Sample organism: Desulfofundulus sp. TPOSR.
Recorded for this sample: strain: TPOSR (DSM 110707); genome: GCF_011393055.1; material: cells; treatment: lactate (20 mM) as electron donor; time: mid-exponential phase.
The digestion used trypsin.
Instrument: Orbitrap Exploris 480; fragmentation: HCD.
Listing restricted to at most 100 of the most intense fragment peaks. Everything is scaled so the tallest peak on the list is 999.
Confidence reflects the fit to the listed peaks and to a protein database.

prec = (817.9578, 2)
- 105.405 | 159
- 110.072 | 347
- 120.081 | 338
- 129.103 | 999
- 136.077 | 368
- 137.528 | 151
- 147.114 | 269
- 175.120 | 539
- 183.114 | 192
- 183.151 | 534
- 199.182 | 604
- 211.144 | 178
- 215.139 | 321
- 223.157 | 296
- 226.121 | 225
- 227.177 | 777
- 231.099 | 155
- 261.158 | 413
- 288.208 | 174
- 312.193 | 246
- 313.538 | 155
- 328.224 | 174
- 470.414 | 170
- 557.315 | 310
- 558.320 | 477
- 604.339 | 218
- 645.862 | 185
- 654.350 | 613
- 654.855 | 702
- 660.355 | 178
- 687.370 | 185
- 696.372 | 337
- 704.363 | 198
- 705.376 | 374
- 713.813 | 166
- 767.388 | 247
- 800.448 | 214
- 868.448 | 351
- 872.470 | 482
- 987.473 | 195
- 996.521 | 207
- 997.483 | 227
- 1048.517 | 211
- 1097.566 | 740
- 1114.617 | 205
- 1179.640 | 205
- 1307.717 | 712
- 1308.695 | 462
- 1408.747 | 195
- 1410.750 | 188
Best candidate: LLTPITQTYTEINK - 0.99
PTMs: none; Formula: C74H123N17O24; Matched intensity: 47%; Backbone bonds with an ion: 9 of 13; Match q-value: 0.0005; Protein: NADPH-dependent glutamate synthase beta chain (SAMN02745219_00786, A0A1M6CWT1)
Matched peaks:
- 129.10: y1-18
- 136.08: immonium Y
- 147.11: y1
- 199.18: a2
- 227.18: b2
- 261.16: y2
- 312.19: internal LTP
- 328.22: b3
- 604.34: y5
- 654.35: y11^2
- 654.86: y11^2 13C
- 696.37: y12-17^2
- 704.36: internal PITQTY
- 767.39: y6
- 868.45: y7
- 996.52: y8
- 1097.57: y9
- 1114.62: b10-18
- 1408.75: y12